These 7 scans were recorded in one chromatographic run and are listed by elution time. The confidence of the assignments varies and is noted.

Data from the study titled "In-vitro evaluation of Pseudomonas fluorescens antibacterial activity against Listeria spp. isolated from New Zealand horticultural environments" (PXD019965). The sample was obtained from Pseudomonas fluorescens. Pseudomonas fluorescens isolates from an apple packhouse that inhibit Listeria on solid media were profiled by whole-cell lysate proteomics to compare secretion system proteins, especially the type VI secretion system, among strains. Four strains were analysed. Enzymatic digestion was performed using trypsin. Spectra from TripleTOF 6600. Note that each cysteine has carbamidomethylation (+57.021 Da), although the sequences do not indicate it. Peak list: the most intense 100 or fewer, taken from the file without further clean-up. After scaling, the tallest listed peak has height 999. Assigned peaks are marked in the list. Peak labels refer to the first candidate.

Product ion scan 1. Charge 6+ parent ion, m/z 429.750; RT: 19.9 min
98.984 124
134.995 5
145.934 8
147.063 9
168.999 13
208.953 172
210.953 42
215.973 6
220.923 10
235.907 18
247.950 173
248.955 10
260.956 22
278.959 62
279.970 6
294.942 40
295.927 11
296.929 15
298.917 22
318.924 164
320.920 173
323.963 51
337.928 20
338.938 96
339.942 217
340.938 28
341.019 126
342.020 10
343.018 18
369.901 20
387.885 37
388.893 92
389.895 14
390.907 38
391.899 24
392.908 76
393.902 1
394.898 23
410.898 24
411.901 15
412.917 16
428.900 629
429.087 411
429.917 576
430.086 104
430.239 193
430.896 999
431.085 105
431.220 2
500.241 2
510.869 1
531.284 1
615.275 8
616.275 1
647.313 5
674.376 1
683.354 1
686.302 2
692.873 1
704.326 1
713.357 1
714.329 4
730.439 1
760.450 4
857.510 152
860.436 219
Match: no reliable match
Observed mass: 2572.456 Da

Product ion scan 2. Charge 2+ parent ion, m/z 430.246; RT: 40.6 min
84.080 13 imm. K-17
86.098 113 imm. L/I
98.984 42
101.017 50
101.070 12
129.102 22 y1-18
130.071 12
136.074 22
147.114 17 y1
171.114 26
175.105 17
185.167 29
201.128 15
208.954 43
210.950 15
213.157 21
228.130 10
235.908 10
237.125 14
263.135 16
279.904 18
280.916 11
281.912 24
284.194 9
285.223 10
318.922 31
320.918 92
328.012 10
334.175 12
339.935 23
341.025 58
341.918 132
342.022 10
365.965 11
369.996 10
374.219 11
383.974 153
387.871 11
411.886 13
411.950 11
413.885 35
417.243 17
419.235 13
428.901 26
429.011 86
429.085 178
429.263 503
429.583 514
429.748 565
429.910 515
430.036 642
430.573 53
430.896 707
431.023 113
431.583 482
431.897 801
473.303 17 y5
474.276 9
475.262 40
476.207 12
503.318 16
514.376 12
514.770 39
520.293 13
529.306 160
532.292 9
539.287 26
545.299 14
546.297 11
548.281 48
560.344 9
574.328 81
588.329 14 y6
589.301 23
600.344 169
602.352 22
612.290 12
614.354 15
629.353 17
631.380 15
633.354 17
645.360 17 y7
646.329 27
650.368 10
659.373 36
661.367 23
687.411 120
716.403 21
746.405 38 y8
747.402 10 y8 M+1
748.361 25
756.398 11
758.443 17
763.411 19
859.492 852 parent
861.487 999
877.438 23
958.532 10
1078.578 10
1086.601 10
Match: LTGDAAAIK
Estimated confidence: moderate, 65%
Observed mass: 858.477 Da

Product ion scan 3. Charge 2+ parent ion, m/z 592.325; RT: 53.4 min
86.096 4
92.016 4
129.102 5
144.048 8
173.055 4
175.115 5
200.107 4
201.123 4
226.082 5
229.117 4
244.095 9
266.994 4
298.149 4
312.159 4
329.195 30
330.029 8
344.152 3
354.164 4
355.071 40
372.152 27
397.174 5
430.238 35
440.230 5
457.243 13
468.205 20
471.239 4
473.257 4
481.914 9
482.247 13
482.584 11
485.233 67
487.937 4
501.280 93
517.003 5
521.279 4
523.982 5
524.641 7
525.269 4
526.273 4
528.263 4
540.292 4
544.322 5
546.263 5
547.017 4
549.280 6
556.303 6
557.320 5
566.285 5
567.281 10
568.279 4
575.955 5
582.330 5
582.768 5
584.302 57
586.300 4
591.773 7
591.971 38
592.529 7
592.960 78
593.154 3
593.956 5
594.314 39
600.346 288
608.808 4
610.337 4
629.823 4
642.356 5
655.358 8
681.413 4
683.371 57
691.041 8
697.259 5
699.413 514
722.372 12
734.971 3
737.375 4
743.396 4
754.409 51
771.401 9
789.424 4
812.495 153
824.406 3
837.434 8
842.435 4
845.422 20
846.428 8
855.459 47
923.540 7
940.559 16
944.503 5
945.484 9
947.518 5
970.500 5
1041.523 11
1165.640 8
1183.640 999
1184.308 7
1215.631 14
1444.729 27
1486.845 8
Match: not identified
Observed mass: 1182.635 Da

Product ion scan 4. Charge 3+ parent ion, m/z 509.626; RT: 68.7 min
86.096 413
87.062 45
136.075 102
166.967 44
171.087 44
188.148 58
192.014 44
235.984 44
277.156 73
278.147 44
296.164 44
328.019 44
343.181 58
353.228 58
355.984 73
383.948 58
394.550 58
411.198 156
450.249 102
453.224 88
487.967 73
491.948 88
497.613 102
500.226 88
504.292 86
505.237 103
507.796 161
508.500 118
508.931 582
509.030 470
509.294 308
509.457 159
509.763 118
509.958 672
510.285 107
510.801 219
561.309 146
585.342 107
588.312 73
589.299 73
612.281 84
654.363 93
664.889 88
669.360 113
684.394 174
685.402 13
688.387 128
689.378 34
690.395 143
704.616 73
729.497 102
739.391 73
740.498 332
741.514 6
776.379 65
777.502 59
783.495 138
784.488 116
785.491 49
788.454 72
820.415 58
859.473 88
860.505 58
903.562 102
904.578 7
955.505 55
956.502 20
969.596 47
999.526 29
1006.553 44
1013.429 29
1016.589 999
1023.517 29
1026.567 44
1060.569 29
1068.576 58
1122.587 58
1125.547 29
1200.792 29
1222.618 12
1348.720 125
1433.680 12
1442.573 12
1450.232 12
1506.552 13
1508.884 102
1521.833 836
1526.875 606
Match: none found
Observed mass: 1525.856 Da

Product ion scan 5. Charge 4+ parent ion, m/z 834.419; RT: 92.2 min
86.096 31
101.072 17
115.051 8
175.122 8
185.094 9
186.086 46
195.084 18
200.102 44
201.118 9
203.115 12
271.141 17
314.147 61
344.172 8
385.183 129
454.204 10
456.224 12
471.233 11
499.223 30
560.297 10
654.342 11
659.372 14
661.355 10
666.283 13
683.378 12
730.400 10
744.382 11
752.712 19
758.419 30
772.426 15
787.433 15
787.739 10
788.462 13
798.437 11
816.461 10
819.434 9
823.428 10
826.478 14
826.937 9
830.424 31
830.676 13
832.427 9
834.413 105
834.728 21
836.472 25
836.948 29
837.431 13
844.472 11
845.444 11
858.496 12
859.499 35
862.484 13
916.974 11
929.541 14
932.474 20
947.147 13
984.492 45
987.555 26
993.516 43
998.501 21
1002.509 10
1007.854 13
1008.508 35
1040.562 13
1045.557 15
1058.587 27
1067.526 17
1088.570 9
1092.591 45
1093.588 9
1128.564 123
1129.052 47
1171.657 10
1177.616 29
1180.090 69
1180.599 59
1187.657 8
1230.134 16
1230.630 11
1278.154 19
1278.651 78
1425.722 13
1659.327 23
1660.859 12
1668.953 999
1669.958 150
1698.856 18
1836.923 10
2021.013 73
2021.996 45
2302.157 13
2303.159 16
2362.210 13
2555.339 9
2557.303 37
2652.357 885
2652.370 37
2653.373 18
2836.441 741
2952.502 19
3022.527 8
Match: not identified
Observed mass: 3333.647 Da

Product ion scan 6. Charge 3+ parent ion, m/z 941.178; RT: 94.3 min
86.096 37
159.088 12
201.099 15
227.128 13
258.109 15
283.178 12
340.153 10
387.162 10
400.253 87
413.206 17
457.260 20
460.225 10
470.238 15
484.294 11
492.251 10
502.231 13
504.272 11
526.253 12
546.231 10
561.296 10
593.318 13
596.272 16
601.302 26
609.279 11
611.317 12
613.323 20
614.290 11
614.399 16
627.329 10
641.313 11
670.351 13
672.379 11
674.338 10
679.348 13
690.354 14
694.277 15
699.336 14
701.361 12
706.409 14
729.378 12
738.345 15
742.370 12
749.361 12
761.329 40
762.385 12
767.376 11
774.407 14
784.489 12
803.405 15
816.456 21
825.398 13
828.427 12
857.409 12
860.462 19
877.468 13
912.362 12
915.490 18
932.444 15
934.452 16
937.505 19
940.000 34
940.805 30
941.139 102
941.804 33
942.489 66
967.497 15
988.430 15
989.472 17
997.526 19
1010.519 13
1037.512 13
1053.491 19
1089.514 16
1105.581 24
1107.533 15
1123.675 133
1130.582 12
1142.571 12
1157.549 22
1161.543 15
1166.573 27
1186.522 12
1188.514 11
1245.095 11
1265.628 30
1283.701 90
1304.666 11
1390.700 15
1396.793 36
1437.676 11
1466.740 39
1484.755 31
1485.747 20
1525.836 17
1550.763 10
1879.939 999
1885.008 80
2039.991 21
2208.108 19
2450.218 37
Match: no peptide assigned
Observed mass: 2820.512 Da

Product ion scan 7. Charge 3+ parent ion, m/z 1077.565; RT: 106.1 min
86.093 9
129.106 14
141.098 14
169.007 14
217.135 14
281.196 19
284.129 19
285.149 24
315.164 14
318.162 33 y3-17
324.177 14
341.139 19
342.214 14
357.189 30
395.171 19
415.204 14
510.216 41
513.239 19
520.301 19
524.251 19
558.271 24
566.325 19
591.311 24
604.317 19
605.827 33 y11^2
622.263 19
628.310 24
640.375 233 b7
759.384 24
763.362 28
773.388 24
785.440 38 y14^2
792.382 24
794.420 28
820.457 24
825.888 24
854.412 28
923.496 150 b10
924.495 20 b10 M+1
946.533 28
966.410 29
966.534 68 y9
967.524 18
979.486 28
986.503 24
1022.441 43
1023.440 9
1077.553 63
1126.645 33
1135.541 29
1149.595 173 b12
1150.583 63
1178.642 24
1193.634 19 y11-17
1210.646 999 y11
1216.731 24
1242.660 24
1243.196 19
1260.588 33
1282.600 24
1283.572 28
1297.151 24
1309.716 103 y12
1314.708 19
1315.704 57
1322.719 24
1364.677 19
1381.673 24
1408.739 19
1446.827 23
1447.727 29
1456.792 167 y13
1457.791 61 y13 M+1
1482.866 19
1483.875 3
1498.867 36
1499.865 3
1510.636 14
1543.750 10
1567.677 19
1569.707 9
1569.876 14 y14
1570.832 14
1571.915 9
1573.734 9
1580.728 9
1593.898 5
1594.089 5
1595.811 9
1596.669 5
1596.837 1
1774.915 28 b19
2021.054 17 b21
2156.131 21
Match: KGGQVGIPADPEPAESAGIFVPFFATQALTSK
Estimated confidence: high, 90%
Observed mass: 3229.673 Da